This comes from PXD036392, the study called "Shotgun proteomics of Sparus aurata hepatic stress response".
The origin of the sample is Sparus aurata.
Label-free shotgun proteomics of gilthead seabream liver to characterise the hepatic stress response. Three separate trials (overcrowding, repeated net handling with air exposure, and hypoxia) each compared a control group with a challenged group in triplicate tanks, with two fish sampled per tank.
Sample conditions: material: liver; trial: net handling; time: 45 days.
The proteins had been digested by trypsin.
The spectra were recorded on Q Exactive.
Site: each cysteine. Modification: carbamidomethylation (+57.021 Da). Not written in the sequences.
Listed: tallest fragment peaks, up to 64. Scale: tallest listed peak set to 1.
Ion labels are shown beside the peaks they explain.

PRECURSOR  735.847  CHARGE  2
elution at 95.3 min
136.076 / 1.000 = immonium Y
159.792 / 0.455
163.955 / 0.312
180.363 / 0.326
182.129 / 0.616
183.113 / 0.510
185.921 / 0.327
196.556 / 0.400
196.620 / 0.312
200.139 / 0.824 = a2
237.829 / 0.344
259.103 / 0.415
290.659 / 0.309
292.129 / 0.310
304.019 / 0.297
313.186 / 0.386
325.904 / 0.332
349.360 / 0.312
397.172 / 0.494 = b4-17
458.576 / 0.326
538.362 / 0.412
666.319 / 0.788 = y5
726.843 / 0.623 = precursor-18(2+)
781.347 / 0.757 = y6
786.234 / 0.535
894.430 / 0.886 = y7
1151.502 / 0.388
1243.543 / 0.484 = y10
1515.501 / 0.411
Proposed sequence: QVADYLDEFQSR
Chance of being right: 90%
Matched intensity: 42%
Cleavages seen: 4 of 11
Protein: Apolipoprotein Ea (A0A671Z2J6)
Residues: 161-172
Neutral mass: 1469.679 Da
Residues whose order the peaks leave open: Q1-V2, A3-Y5, E8-R12